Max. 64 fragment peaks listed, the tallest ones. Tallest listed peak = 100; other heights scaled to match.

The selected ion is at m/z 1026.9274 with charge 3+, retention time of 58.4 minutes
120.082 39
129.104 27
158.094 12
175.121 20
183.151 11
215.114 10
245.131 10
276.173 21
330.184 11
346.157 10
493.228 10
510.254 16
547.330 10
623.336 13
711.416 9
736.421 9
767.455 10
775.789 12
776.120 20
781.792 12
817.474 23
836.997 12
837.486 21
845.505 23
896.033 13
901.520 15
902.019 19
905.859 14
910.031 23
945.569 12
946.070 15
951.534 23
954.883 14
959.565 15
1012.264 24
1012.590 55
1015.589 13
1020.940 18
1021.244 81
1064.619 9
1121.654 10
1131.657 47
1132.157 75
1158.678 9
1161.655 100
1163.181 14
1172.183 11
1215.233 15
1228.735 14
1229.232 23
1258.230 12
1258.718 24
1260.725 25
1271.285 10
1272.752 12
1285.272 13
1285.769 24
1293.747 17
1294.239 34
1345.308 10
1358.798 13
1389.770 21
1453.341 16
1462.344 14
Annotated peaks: 175.12 = y1+ +R, 510.25 = y4+ +FMG, 623.34 = y5+ +I, 736.42 = y6+ +I, 1161.66 = y10+, 1260.73 = y11+ +V, 1389.77 = y12+ +E, 1131.66 = y19++, 547.33 = b5+, 817.47 = b7+ +NR, 767.46 = b13++, 845.51 = b14++ +R, 910.03 = b15++ +E, 959.57 = b16++ +V, 1121.65 = b19++ +PLN, 1172.18 = b20++ +T, 1228.74 = b21++ +I, 1285.27 = b22++ +I, 1358.80 = b23++ +F, 158.09 = y1-NH3+, 215.11 = y2-NH3+, 346.16 = y3-NH3+, 493.23 = y4-NH3+, 1258.23 = y21-NH3++, 1293.75 = y22-NH3++, 330.18 = b3-H2O+, 837.00 = b14-NH3++, 901.52 = b15-NH3++, 1163.18 = b20-H2O++, 1021.24 = p-NH3+++, 245.13 = internal PF, 276.17 = internal FK, 120.08 = imm. F, 902.02 = b15-NH3++ iso1, 1132.16 = y19++ iso1, 1229.23 = b21++ iso1, 1285.77 = b22++ iso1, 1294.24 = y22-NH3++ iso1
Putative IDs:
1. VTFKANRPFLVFIREVPLNTIIFMGR - 0.99
Modifications: none
Chemical formula: C146H232N38O33S
Error: +7.8 ppm
Bonds covered: 12 of 25
Taxon: Homo sapiens

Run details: The biological source of the sample is Homo sapiens. The digest was prepared with trypsin. Fragmentation = HCD.